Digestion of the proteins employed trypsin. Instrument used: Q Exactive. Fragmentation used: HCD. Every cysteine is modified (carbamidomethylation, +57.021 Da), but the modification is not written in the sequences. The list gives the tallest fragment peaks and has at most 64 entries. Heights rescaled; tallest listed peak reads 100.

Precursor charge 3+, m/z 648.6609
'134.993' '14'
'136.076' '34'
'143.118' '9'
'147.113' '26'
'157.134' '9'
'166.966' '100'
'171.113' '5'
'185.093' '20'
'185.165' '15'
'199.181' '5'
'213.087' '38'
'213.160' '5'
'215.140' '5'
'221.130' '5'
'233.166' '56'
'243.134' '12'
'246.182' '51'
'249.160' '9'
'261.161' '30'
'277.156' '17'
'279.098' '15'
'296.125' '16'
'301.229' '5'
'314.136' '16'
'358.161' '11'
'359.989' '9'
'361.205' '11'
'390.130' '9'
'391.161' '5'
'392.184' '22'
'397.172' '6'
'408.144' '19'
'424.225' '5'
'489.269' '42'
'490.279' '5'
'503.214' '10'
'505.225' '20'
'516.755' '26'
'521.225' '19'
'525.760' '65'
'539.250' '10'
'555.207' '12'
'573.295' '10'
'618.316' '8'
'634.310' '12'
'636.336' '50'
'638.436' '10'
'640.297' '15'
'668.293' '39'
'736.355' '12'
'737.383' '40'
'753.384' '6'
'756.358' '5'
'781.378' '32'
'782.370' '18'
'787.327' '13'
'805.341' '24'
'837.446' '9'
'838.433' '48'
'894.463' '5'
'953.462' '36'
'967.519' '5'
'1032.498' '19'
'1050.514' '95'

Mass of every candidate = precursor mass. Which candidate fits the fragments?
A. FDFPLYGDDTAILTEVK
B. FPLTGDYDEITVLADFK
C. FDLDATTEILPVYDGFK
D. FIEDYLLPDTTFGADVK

FIEDYLLPDTTFGADVK, candidate D. How many b and y ions match? 2 for A, 1 for B, 1 for C and 14 for D.

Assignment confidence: secure
Fragment annotation:
147.113  y1
246.182  y2
361.205  y3
489.269  y5
636.336  y6
737.383  y7
838.433  y8
953.462  y9
1050.514  y10
525.760  y10++
261.161  b2
668.293  b5
781.378  b6
894.463  b7
1032.498  y10-H2O
516.755  y10-H2O++
573.295  y11-H2O++
233.166  a2
640.297  a5
753.384  a6
185.093  int PD-CO
213.087  int PD
215.140  int IE-CO
243.134  int IE
249.160  int YL-CO
277.156  int YL
279.098  int DY
296.125  int PDT-H2O
314.136  int PDT
358.161  int IED
390.130  int EDY-H2O
391.161  int FGAD
392.184  int DYL
408.144  int EDY
521.225  int IEDY
136.076  Imm-Y